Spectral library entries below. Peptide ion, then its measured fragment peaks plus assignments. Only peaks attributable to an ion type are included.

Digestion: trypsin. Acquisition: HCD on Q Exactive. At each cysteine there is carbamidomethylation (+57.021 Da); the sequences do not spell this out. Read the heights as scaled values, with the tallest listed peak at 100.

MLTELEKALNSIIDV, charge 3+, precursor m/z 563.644
102.056 5 immonium E
104.053 22 immonium M
118.087 75 y1
173.130 9 SI-CO internal
183.114 4 SI-H2O internal
184.073 5 NS-H2O internal
185.130 4 AL internal
201.124 16 SI internal
202.083 7 NS internal
203.104 5 TE-CO internal
213.088 3 TE-H2O internal
215.103 21 y2-H2O
215.140 7 LT internal
217.137 92 a2
228.135 5 LN internal
229.119 29 ID internal
231.098 15 TE internal
233.114 100 y2
243.135 4 EL internal
245.132 37 b2
297.156 6 LNS-H2O internal
315.168 5 LNS internal
328.171 5 b3-H2O
344.182 9 LTE internal
346.178 8 b3
457.214 6 b4-H2O
473.225 4 TELE internal
475.220 8 b4
588.307 5 b5
606.817 9 b11-H2O++
615.824 6 b11++
717.349 5 b6
898.469 4 b8-H2O
916.482 10 b8
1029.562 9 b9
1212.636 6 b11-H2O
1213.630 6 b11-H2O iso1
1230.644 8 b11
P(correct): 0.99

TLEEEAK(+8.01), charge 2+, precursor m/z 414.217
102.056 8 immonium E
137.117 19 y1-H2O
155.127 10 y1
187.145 100 a2
197.129 3 b2-H2O
201.087 2 EA internal
208.155 2 y2-H2O
215.139 13 b2
226.165 18 y2
231.098 3 EE-CO internal
241.082 6 EE-H2O internal
243.135 3 LE internal
259.093 4 EE internal
337.197 6 y3-H2O
355.207 5 y3
370.125 4 EEE-H2O internal
388.136 4 EEE internal
466.241 3 y4-H2O
484.251 7 y4
595.282 9 y5-H2O
613.293 29 y5
726.377 6 y6
P(correct): 0.99

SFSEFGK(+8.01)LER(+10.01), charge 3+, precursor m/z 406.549
102.056 8 immonium E
120.081 100 immonium F
185.128 28 y1
189.088 17 SE-CO internal
194.138 3 GK(+8.01) internal
207.113 71 a2
217.082 15 SE internal
235.107 3 b2
310.696 6 y5++
314.170 3 y2
384.231 19 y6++
427.255 11 y3
439.748 5 y7-H2O++
492.268 15 y8++
563.364 3 y4
620.387 19 y5
767.453 16 y6
P(correct): 0.99

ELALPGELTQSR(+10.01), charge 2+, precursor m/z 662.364
101.072 17 immonium Q
102.056 21 a1
155.082 5 PG internal
159.077 11 GE-CO internal
185.128 18 y1
187.071 11 GE internal
215.140 39 a2
216.099 4 QS internal
225.123 7 b2-H2O
243.134 44 b2
268.165 12 LPG internal
284.124 3 PGE internal
296.161 18 b3-H2O
314.172 48 b3
449.238 25 y8++
614.349 5 y5
800.404 5 y7
879.447 5 y8-H2O
897.468 100 y8
1081.576 5 y10
P(correct): 0.99